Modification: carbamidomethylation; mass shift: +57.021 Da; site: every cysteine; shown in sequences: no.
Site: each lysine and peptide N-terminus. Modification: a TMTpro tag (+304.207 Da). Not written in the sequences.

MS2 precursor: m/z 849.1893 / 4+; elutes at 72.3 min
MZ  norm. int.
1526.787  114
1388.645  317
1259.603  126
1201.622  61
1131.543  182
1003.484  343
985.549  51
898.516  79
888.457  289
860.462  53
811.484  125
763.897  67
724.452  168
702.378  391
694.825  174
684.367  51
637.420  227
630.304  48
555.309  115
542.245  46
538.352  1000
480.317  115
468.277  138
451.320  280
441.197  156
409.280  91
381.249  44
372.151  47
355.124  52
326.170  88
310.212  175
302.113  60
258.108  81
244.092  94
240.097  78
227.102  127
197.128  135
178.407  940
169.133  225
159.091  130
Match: YSFWDQQEPVIVAPEVDTSSSSVSK [secure, 99%]
Mods: only the fixed ones; Molecular formula: C140[13C]14H235N31[15N]4O50; Calculated monoisotopic mass: 3392.7273 Da; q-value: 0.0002; Species: Homo sapiens
Ions assigned:
  159.091 W immonium
  169.133 PV-CO internal
  197.128 PV internal
  227.102 EP internal
  240.097 QE-H2O internal
  244.092 DQ internal
  258.108 QE internal
  302.113 WD internal
  310.212 y3-H2O²⁺
  326.170 EPV internal
  372.151 DQQ internal
  381.249 IVAP internal
  409.280 PVIV internal
  441.197 PEVD internal
  451.320 y1
  468.277 b1
  480.317 PVIVA internal
  538.352 y2
  542.245 PEVDT internal
  555.309 b2
  637.420 y3
  684.367 b3-H2O
  702.378 b3
  724.452 y4
  763.897 y12²⁺
  811.484 y5
  860.462 a4
  888.457 b4
  898.516 y6
  985.549 y7
  1003.484 b5
  1131.543 b6
  1201.622 y9
  1259.603 b7
  1388.645 b8
  1526.787 y12

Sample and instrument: organism=Homo sapiens. Proteolysis was carried out with trypsin. Which instrument and fragmentation? Orbitrap Fusion Lumos and HCD.